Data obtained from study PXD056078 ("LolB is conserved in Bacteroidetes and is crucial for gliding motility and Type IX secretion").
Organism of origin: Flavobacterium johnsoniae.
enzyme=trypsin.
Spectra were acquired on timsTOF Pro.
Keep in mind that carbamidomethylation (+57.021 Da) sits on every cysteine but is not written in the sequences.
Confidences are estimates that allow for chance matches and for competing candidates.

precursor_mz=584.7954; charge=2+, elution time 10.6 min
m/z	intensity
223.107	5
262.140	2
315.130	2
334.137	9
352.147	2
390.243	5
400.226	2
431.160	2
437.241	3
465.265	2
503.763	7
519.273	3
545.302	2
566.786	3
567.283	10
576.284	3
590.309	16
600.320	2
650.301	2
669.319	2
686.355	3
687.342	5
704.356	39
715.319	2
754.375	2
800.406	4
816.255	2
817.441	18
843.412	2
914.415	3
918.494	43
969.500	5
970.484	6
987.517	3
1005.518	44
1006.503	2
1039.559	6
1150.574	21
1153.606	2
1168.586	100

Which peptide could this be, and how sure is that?
YSTINAEKDK (prob. 99%)

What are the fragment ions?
{"a2": 223.11, "y2": 262.14, "internal-NAE": 315.13, "b3-H2O": 334.14, "b3": 352.15, "y7-H2O²⁺": 400.23, "y4": 519.27, "precursor-NH3²⁺": 576.28, "y5": 590.31, "y6-H2O": 686.36, "y6-NH3": 687.34, "y6": 704.36, "y7-NH3": 800.41, "y7": 817.44, "y8": 918.49, "y9-H2O": 987.52, "y9": 1005.52, "precursor": 1168.59}

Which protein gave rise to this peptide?
Uncharacterized protein (Fjoh_1765, A5FJ27), residues 449 to 458.

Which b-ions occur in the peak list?
b3.

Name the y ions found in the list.
y2, y4, y5, y6, y7, y8 and y9.